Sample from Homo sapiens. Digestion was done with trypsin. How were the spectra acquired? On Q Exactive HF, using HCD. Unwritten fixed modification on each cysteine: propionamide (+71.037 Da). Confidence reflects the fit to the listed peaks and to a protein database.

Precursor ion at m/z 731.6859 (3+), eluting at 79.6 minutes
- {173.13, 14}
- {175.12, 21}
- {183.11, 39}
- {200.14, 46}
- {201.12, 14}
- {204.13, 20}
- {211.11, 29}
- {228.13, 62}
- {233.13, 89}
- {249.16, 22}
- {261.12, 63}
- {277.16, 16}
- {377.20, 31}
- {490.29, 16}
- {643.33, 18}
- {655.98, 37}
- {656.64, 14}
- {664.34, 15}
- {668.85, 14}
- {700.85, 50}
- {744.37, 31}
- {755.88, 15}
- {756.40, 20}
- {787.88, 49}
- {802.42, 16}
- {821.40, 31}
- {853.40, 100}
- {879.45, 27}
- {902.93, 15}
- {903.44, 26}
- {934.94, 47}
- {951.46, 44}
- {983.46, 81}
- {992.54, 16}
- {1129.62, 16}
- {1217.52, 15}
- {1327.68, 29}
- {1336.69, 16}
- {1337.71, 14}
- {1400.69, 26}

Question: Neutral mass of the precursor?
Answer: 2192.036 Da, calculated as (m/z − 1.00728) × 3.

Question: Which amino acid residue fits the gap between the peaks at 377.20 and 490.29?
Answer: The residue mass of leucine or isoleucine (L/I) is 113.08, which matches the gap of 113.09.

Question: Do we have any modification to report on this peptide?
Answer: Yes, as follows: oxidation on M13.

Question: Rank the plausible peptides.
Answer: INPYMSSPCHIEM(ox)ILTEK
ID confidence: high

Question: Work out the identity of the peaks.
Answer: [(377.20, "y3"), (490.29, "y4"), (879.45, "y7"), (992.54, "y8"), (1400.69, "y11"), (700.85, "y11 2+"), (744.37, "y12 2+"), (787.88, "y13 2+"), (853.40, "y14 2+"), (934.94, "y15 2+"), (983.46, "y16 2+"), (655.98, "y16 3+"), (228.13, "b2"), (1336.69, "y11-CH4SO"), (668.85, "y11-CH4SO 2+"), (755.88, "y13-CH4SO 2+"), (821.40, "y14-CH4SO 2+"), (902.93, "y15-CH4SO 2+"), (951.46, "y16-CH4SO 2+"), (211.11, "b2-NH3"), (200.14, "a2"), (233.13, "int(PY-CO)"), (261.12, "int(PY)"), (903.44, "y15-CH4SO 2+ iso1")]